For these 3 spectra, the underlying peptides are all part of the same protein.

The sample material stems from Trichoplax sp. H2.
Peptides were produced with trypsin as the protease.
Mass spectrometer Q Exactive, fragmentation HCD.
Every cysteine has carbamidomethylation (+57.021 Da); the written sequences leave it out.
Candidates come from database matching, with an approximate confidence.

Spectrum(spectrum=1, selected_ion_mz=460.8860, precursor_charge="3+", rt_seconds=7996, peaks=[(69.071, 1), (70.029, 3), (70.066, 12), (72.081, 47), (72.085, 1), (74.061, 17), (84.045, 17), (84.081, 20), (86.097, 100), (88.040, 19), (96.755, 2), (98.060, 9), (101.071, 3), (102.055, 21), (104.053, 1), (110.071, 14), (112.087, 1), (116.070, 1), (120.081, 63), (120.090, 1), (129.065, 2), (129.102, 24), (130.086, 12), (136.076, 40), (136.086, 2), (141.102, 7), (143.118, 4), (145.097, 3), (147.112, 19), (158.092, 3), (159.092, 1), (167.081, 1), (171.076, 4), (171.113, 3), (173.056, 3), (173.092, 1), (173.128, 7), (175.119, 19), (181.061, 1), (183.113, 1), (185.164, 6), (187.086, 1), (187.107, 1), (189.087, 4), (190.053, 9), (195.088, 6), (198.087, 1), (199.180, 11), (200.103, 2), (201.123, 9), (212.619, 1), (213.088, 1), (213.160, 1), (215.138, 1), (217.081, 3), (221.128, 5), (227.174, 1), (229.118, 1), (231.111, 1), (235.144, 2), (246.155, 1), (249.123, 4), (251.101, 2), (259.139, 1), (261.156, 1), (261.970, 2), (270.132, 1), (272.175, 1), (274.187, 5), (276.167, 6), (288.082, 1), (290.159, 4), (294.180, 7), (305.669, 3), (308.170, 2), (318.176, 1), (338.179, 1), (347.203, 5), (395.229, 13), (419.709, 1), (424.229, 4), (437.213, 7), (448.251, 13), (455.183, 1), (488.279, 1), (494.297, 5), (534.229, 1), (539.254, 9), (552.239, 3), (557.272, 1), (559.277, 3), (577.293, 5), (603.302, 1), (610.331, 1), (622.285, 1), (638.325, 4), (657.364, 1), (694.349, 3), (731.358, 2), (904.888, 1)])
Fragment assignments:
m/z 147.112: y1
m/z 74.061: y1^2+
m/z 294.180: y2
m/z 395.229: y3
m/z 494.297: y4
m/z 657.364: y5
m/z 622.285: y11^2+
m/z 195.088: b2
m/z 308.170: b3
m/z 437.213: b4
m/z 552.239: b5
m/z 129.102: y1-18
m/z 130.086: y1-17
m/z 290.159: b3-18
m/z 534.229: b5-18
m/z 143.118: internal GL-28
m/z 171.113: internal GL
m/z 173.056: internal DG
m/z 173.128: internal VT-28
m/z 183.113: internal VT-18
m/z 201.123: internal VT
m/z 221.128: internal TF-28
m/z 231.111: internal TF-18
m/z 249.123: internal TF
m/z 288.082: internal DGD
m/z 72.081: immonium V
m/z 84.045: immonium E-18
m/z 84.081: immonium K-17
m/z 86.097: immonium L/I
m/z 88.040: immonium D
m/z 102.055: immonium E
m/z 110.071: immonium H
m/z 120.081: immonium F
m/z 136.076: immonium Y
Sequences that fit:
  HGLEDGDYVTFK - 0.99

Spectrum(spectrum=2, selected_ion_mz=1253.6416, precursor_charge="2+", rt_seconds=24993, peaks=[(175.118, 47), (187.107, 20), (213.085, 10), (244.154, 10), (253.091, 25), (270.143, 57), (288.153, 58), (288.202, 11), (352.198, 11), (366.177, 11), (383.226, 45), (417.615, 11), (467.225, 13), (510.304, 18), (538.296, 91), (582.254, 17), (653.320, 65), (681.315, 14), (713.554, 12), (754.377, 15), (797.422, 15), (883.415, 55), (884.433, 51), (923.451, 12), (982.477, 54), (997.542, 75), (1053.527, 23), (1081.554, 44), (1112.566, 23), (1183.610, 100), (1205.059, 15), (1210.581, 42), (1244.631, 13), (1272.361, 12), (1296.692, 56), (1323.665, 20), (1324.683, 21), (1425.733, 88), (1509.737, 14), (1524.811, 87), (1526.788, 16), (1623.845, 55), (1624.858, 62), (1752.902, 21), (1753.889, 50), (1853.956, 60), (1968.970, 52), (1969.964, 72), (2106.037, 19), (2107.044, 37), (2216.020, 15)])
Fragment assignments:
m/z 175.118: y1
m/z 288.202: y2
m/z 797.422: y6
m/z 997.542: y8
m/z 1112.566: y9
m/z 1183.610: y10
m/z 1296.692: y11
m/z 1425.733: y12
m/z 1524.811: y13
m/z 1623.845: y14
m/z 1752.902: y15
m/z 1853.956: y16
m/z 1968.970: y17
m/z 2106.037: y18
m/z 1053.527: y18^2+
m/z 187.107: b2
m/z 288.153: b3
m/z 538.296: b5
m/z 653.320: b6
m/z 754.377: b7
m/z 883.415: b8
m/z 982.477: b9
m/z 1081.554: b10
m/z 1210.581: b11
m/z 1323.665: b12
m/z 1509.737: b14
m/z 270.143: b3-18
m/z 383.226: b4-18
m/z 510.304: a5
m/z 1244.631: prec-18^2+
m/z 253.091: internal HD
m/z 352.198: internal TIH
m/z 366.177: internal IHD
m/z 467.225: internal TIHD
m/z 1624.858: y14 M+1
m/z 1969.964: y17 M+1
m/z 2107.044: y18 M+1
Sequences that fit:
  SVTIHDTEVVEIADLSSQFFLR - 0.99

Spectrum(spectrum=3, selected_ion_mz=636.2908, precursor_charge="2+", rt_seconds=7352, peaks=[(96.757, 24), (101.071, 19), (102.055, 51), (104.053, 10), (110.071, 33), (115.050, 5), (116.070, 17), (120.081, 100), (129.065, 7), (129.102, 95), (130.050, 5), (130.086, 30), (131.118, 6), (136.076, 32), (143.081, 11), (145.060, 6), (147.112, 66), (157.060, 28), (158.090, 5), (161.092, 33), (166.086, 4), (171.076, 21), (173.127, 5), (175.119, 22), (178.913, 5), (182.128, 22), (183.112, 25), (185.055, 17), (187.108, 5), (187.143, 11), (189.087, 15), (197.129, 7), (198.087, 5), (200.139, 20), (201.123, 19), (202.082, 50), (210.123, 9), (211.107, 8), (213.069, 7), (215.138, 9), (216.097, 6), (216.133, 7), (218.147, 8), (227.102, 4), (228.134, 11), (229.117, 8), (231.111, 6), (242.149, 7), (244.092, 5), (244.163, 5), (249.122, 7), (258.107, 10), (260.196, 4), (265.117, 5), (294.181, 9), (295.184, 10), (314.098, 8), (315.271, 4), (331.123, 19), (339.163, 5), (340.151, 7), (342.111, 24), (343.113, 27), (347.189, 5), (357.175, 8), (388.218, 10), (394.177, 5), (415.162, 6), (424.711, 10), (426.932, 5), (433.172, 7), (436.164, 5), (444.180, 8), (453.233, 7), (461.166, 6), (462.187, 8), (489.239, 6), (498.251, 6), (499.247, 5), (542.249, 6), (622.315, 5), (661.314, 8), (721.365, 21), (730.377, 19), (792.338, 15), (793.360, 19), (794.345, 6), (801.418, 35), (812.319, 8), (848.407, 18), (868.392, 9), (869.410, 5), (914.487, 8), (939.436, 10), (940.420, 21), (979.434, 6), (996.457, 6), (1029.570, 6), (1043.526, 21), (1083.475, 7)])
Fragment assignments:
m/z 147.112: y1
m/z 244.163: y2
m/z 388.218: y4
m/z 721.365: y6
m/z 868.392: y7
m/z 939.436: y8
m/z 996.457: y9
m/z 542.249: y10^2+
m/z 189.087: b2
m/z 129.102: y1-18
m/z 130.086: y1-17
m/z 979.434: y9-17
m/z 171.076: b2-18
m/z 258.107: b3-18
m/z 161.092: a2
m/z 198.087: internal SGA-18
m/z 216.097: internal SGA
m/z 104.053: immonium M
m/z 120.081: immonium F
Sequences that fit:
  TSSGAM[+15.9949]FWSGPK - 0.99

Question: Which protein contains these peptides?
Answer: E1 ubiquitin-activating enzyme (TRIADDRAFT_25768, B3RWM5, Trichoplax adhaerens).

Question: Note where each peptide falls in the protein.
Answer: SVTIHDTEVVEIADLSSQFFLR (57-78), HGLEDGDYVTFK (199-210), TSSGAMFWSGPK (692-703).

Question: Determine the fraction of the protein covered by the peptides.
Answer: Coverage: 46 of 1016 residues, 5%.